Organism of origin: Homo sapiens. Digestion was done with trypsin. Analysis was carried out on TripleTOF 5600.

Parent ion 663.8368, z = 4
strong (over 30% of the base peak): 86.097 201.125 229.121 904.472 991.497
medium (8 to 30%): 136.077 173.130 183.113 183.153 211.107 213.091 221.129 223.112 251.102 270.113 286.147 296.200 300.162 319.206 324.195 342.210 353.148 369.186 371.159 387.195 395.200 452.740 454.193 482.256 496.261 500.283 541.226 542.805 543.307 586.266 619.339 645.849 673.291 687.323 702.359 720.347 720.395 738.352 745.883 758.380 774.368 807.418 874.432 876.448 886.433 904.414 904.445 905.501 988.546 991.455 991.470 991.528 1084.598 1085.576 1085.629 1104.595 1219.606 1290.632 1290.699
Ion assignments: 86.097 (immonium L/I), 136.077 (immonium Y), 201.125 (a2), 211.107 (b2-H2O), 229.121 (b2), 324.195 (b3-H2O), 371.159 (int GPDT), 395.200 (y7-H2O++), 482.256 (y4), 586.266 (int PSTHY), 702.359 (y13++), 745.883 (y14++), 886.433 (y8-H2O), 904.445 (y8), 991.497 (y9), 1219.606 (y11), 1290.632 (y12)
Peptide: EVIVGPDTTSYSLADLSPSTHYTAK
How sure: 90%
PTMs: none | Formula: C117H182N28O42 | Theoretical neutral mass: 2651.2966 Da | Mass error: +8.1 ppm | Bond coverage: 8 of 24 | Protein match: Tenascin (TNC, P24821) | Location: 1930-1954 | Residues the ladder does not order: E1-V2, I3-Y11, D15-L16, P18-H21, Y22-K25